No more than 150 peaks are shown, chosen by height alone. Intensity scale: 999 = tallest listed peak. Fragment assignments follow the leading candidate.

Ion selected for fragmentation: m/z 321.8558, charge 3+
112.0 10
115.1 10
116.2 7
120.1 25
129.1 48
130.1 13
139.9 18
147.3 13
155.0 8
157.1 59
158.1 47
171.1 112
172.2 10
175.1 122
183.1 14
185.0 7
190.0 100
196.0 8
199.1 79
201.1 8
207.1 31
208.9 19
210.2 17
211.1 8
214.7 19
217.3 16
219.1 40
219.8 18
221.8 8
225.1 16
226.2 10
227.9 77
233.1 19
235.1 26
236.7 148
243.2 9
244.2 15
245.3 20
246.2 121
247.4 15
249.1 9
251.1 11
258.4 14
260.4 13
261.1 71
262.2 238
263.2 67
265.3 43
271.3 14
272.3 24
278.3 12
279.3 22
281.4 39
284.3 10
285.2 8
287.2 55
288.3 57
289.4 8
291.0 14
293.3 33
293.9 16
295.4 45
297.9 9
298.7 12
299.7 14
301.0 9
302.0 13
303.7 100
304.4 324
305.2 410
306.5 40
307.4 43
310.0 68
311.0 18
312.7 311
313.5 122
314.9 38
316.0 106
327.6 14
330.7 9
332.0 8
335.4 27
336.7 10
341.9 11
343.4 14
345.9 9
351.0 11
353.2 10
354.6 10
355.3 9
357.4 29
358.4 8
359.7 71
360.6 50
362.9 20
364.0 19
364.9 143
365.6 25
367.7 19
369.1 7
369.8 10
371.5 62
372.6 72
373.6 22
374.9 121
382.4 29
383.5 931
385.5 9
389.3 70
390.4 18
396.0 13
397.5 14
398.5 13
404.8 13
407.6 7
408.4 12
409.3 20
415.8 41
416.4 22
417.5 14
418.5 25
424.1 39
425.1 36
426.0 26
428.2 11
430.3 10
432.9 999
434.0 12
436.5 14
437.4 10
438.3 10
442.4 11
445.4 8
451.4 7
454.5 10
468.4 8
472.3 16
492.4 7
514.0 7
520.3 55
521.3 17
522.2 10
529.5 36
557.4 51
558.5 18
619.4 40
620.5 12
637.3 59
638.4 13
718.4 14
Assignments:
y2 +VK	246.2
y5 +DFE	637.3
y6^2+ +K	383.5
y7^2+ +V	432.9
b2 +VV	199.1
a2	171.1
precursor-H2O^3+	316.0
immonium F	120.1
y5 M+1	638.4
Suggested sequence: VVKDFEVK
Confidence: very strong, 98%
Error: +2.0 ppm
Backbone bonds with an ion: 4 of 7
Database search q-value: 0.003
Precursor neutral mass: 962.546 Da
Order not fixed by the main ion series: D4-E6, V7-K8

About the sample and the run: Organisms in this study: Bathymodiolus thermophilus and Bathymodiolus azoricus. The sample: material: gill tissue. The proteins were cleaved with trypsin. MS2 resolution: low (0.5 m/z tolerance).